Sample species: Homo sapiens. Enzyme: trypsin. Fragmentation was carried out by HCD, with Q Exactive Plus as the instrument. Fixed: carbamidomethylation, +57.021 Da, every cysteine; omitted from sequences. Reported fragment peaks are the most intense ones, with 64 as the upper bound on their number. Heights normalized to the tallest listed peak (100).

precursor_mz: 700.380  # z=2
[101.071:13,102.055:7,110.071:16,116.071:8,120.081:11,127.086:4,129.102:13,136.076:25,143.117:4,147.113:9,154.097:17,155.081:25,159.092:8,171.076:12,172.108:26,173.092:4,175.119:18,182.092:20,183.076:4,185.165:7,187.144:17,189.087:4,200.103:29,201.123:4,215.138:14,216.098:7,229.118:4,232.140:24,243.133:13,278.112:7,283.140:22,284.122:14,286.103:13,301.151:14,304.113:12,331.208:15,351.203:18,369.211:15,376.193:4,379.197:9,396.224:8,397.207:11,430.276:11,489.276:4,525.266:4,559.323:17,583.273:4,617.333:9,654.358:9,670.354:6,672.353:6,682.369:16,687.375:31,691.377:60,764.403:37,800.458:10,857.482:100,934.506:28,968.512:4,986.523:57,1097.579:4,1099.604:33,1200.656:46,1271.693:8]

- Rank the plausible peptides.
  QATLEGLQEVVGR 99%

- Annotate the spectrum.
  y8 at 857.482, precursor-H2O 2+ at 691.377, y9 at 986.523, y11 at 1200.656, y10 at 1099.604, y6 at 687.375, b2 at 200.103, a2 at 172.108, int(AT-H2O) at 155.081, y2 at 232.140, b3-H2O at 283.140, b2-H2O at 182.092, y1 at 175.119, int(TL-CO) at 187.144, y5 at 559.323, y3 at 331.208, b3 at 301.151, int(TL) at 215.138, b3-NH3 at 284.122, int(LE) at 243.133, a1 at 101.071, b4-NH3 at 397.207, y4 at 430.276, y7 at 800.458, b4-H2O at 396.224, y12 at 1271.693, immonium E at 102.055, y6-NH3 at 670.354, b2-NH3 at 183.076, y9-H2O at 968.512, b5-H2O at 525.266, b6-NH3 at 583.273, int(EV-CO) at 201.123, int(EV) at 229.118, int(AT) at 173.092
Likely also present: STDYGIFQINSR (2+, m/z 700.84): b2 at 189.087, b3 at 304.113, y3 at 376.193, y4 at 489.276, y5 at 617.333, y6 at 764.403, y8 at 934.506, y9 at 1097.579